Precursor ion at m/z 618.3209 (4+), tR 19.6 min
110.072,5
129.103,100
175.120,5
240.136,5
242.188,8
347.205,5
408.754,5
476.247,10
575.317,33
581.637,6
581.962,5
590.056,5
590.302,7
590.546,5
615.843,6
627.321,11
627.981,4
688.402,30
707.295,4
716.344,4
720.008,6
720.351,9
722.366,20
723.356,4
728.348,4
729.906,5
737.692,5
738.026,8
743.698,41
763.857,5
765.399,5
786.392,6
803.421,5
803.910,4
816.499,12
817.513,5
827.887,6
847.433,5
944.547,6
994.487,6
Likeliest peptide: LKAYDHHM[Oxidation]LDQSAQKIVETAR [99%]
Modifications: oxidation on M8
Backbone bonds with an ion: 16 of 20
Source protein: Small ribosomal subunit protein uS10 (rpsJ, A0A1M6G7F8)
Position in protein: 10-30
Measured neutral mass: 2469.254 Da
Assigned peaks:
- 110.072: H immonium
- 175.120: y1
- 242.188: b2
- 347.205: y3
- 408.754: y7(2+)
- 476.247: y4
- 575.317: y5
- 581.637: y15(3+)
- 615.843: y11(2+)
- 627.321: y16(3+)
- 688.402: y6
- 720.008: y18(3+)
- 728.348: b12(2+)
- 729.906: y13(2+)
- 743.698: y19(3+)
- 763.857: b13(2+)
- 786.392: y20(3+)
- 803.421: y14(2+)
- 816.499: y7
- 827.887: b14(2+)
- 847.433: b7-H2O
- 944.547: y8

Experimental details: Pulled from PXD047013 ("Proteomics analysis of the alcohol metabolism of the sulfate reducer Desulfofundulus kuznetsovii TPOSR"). Organism(s): Desulfofundulus sp. TPOSR. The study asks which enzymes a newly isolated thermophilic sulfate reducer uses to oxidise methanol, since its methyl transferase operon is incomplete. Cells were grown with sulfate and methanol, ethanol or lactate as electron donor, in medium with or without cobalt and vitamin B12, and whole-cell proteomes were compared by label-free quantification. The sample: strain: TPOSR (DSM 110707); genome: GCF_011393055.1; material: cells; treatment: lactate (20 mM) as electron donor; time: mid-exponential phase. The peptides come from proteins digested with trypsin. Setup: Orbitrap Exploris 480, HCD.